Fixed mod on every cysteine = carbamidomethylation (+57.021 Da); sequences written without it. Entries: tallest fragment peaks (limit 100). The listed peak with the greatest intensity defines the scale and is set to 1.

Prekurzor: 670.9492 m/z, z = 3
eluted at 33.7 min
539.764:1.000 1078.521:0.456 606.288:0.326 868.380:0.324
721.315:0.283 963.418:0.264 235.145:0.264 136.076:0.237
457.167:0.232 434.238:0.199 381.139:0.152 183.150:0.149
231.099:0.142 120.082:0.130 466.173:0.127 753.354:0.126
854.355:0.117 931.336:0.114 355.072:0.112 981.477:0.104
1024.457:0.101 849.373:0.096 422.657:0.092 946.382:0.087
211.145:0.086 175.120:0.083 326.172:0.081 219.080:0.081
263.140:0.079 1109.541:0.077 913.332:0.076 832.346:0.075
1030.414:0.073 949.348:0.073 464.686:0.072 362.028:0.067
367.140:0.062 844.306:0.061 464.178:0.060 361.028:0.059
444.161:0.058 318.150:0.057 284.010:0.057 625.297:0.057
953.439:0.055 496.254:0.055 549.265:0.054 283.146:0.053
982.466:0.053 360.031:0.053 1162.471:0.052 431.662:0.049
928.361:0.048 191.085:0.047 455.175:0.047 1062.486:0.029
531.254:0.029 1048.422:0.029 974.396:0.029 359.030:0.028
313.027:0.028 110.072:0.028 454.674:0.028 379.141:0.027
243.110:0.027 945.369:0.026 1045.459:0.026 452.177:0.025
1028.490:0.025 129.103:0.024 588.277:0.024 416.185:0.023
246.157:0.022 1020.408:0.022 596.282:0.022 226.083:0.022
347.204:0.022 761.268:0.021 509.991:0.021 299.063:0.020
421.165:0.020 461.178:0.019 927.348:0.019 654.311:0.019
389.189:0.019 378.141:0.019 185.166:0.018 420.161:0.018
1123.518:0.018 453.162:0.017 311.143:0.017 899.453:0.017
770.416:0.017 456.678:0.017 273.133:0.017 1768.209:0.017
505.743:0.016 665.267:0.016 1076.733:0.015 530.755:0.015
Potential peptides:
- (+43.01)-LCHFCTSVNQDGDSTAR (prob. 90%)
Mods: carbamylation on the N-terminus; Calculated monoisotopic mass: 2009.8320 Da; Intensity explained: 23%; Bond coverage: 10 of 16; Protein match: Palmitoyltransferase ZDHHC11 (ZDHHC11, Q9H8X9); Position in protein: 325-341; Neutral mass: 2009.826 Da
Assigned peaks: 175.120 (y1); 246.157 (y2); 347.204 (y3); 434.238 (y4); 549.265 (y5); 606.288 (y6); 721.315 (y7); 849.373 (y8); 963.418 (y9); 1062.486 (y10); 1162.471 (b9); 531.254 (y5-H2O); 588.277 (y6-H2O); 832.346 (y8-NH3); 416.185 (y8-H2O 2+); 946.382 (y9-NH3); 1045.459 (y10-NH3); 129.103 (a1); 110.072 (immonium H); 120.082 (immonium F)

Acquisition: Species of origin: Homo sapiens. How were the ions fragmented? By HCD.